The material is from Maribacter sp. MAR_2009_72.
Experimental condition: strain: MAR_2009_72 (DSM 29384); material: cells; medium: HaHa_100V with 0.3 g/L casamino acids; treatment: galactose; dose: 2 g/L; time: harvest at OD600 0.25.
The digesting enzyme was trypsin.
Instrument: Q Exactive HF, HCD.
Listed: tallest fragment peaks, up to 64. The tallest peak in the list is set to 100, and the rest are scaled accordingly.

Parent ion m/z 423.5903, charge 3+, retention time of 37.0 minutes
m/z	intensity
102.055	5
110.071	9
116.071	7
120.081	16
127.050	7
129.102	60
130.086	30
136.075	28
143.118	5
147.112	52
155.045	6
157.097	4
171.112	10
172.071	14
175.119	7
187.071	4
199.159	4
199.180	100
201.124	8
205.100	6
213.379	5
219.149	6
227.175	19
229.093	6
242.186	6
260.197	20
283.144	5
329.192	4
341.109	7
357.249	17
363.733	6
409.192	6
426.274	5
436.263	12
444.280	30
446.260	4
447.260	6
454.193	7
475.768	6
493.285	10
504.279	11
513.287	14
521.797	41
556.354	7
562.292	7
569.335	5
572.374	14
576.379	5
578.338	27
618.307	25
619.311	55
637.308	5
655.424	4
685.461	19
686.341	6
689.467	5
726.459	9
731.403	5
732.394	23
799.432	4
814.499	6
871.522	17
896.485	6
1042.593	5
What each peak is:
mz,ion
147.112,y1 +K
260.197,y2 +L
357.249,y3 +P
444.280,y4 +S
572.374,y5 +K
685.461,y6 +L
814.499,y7 +E
871.522,y8 +G
436.263,y8²⁺
493.285,y9²⁺ +N
329.192,y9³⁺
1042.593,y10 +G
521.797,y10²⁺
578.338,y11²⁺ +L
227.175,b2 +IL
129.102,y1-H2O
130.086,y1-NH3
242.186,y2-H2O
426.274,y4-H2O
513.287,y10-NH3²⁺
569.335,y11-H2O²⁺
199.180,a2
143.118,int. LG-CO
171.112,int. LG
172.071,int. GN
187.071,int. GE
229.093,int. GNG
102.055,E immonium
Suggested sequence: ILGNGELKSPLK
Confidence: very high, 99%
PTMs: none; Molecular formula: C57H101N15O17; Monoisotopic mass: 1267.7500 Da; Precursor mass error: -0.7 ppm; Bond coverage: 11 of 11; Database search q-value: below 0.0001; Precursor neutral mass: 1267.749 Da